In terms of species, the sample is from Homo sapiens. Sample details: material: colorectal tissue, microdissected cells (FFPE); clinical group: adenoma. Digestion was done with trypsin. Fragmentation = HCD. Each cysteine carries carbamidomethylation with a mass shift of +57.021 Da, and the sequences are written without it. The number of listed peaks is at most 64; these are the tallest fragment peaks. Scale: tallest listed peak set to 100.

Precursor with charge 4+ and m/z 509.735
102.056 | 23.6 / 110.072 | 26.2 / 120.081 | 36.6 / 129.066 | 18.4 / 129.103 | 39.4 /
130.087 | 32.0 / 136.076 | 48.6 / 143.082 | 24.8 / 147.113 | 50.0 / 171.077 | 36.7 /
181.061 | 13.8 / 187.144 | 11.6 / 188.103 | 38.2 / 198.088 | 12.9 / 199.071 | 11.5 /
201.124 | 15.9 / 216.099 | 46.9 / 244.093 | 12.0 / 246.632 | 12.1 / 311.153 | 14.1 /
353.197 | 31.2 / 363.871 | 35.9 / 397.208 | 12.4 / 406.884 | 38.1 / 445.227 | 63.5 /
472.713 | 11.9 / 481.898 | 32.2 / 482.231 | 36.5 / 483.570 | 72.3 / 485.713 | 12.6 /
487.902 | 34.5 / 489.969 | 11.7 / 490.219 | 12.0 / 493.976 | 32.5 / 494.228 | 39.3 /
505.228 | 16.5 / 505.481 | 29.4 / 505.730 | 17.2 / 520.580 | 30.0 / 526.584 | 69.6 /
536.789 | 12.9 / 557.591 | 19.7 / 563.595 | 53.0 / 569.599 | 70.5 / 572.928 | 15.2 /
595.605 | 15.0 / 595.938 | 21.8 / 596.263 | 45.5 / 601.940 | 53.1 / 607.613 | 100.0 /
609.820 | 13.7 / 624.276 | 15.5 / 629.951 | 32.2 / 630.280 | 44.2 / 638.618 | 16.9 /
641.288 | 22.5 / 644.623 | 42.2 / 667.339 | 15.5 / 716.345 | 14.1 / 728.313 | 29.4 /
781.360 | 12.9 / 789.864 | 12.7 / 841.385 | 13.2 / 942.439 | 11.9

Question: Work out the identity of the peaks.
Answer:
ion	m/z
y6²⁺	353.197
y9³⁺	363.871
y10²⁺	609.820
y10³⁺	406.884
y11²⁺	667.339
y11³⁺	445.227
y12³⁺	483.570
y13³⁺	526.584
y14³⁺	569.599
y15³⁺	607.613
y16³⁺	641.288
b2	216.099
y9-NH3²⁺	536.789
y12-NH3²⁺	716.345
b2-H2O	198.088
b2-NH3	199.071
a2	188.103
precursor-H2O⁴⁺	505.228
precursor-NH3⁴⁺	505.481
E immonium	102.056
precursor-NH3⁴⁺ iso1	505.730

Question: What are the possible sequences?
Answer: NTNEEDDEVREAMTRAR 99%

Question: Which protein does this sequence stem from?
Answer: Double-strand break repair protein MRE11 (MRE11, P49959), residues 511 to 527.

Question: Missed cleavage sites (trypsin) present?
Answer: The missed-cleavage count is 2, with no cut after R10 and R15.